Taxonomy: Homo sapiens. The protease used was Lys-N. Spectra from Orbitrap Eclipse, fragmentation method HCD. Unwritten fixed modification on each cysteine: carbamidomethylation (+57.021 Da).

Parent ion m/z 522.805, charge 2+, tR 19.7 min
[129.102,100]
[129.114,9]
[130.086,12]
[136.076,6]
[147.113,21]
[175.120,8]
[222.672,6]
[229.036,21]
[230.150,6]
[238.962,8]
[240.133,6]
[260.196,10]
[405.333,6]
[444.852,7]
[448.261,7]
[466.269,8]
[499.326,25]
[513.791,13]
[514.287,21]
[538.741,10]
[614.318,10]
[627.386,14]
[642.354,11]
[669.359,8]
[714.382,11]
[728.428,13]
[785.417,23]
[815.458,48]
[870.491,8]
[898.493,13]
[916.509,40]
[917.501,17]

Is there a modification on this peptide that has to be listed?
No modification to report.

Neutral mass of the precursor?
Take the m/z, subtract 1.00728, multiply what remains by 2, and you get 1043.595 Da.

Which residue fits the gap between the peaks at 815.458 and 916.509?
It works out to 101.051, which fits threonine (T) (residue mass 101.048).

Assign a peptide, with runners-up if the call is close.
KTSTGAPAAIK [0.99]

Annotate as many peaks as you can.
- 129.10: y1-H2O
- 130.09: y1-NH3
- 147.11: y1
- 230.15: b2
- 240.13: internal-APA
- 260.20: y2
- 499.33: y5
- 513.79: parent-H2O++
- 514.29: parent-NH3++
- 627.39: y7
- 714.38: b8
- 728.43: y8
- 785.42: b9
- 815.46: y9
- 898.49: b10
- 916.51: y10

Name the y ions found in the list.
y1, y2, y5, y7, y8, y9 and y10.